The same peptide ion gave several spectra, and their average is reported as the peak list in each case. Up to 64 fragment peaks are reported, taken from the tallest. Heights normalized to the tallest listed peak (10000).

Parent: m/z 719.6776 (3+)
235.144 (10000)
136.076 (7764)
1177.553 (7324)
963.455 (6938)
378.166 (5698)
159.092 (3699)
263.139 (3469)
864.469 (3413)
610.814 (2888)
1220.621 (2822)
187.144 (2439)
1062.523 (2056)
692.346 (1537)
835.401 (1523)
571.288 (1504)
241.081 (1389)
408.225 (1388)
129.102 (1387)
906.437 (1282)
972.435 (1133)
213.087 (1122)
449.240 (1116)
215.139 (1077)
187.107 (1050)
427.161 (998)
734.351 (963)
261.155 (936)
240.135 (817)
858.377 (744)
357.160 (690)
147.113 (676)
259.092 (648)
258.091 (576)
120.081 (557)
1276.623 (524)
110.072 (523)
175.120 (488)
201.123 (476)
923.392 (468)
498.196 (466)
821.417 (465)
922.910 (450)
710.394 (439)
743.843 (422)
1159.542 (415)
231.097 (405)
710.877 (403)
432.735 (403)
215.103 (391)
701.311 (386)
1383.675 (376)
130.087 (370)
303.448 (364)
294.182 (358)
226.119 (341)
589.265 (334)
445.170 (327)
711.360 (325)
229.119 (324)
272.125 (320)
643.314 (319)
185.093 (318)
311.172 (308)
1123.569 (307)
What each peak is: 175.120 is y1; 710.394 is y6; 864.469 is y8; 432.735 is y8^2+; 1123.569 is y10; 1220.621 is y11; 610.814 is y11^2+; 1383.675 is y12; 692.346 is y12^2+; 571.288 is y16^3+; 963.455 is b17^2+; 357.160 is internal PC(cam)V; 110.072 is immonium H; 136.076 is immonium Y; 159.092 is immonium W
Match: (carb)-SEWAGTVYPC(cam)VPGHEIVGR
Estimated confidence: 90%
Runners-up: n/a
Chemical formula: C95H141N27O29S | Calculated mass: 2156.0109 Da | Matched intensity: 36% | Bond coverage: 8 of 18 | Protein match: Aldehyde reductase YahK (yahK, P75691) | Residues: 49-67 | Protein's organism: Escherichia coli | Residues whose order the peaks leave open: S1-W3, A4-V7, C10-V11, P12-G13, H14-V17

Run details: The sample is from Escherichia coli. Ions fragmented via HCD.